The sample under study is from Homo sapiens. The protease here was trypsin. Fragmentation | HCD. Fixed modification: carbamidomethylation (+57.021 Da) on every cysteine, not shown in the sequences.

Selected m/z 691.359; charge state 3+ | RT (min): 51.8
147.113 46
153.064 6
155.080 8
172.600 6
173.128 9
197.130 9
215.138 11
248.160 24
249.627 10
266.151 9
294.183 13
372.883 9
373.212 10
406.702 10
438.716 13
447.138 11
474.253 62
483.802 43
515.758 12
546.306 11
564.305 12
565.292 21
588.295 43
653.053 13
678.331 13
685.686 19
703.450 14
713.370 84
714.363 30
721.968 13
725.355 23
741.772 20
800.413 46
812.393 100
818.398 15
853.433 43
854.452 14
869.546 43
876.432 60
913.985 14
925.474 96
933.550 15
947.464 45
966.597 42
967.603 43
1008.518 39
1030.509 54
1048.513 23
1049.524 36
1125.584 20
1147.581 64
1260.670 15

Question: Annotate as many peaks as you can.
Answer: 147.113: y1; 248.160: y2; 474.253: y4; 588.295: y5; 725.355: y6; 812.393: y7; 406.702: y7++; 925.474: y8; 1125.584: y10; 713.370: b7; 876.432: b8; 438.716: b8++; 947.464: b9; 1048.513: b10; 1147.581: b11; 1260.670: b12; 1030.509: b10-H2O; 515.758: b10-H2O++; 565.292: b11-H2O++; 685.686: precursor-NH3+++

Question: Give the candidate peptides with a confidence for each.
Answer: (carb)-LARASGNYATVISHNPETK
Probability correct: 0.99
Not ruled out: none found

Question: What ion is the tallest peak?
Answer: Ion y7 is the peak at m/z 812.393: the last 7 residues (SHNPETK), charge 1+.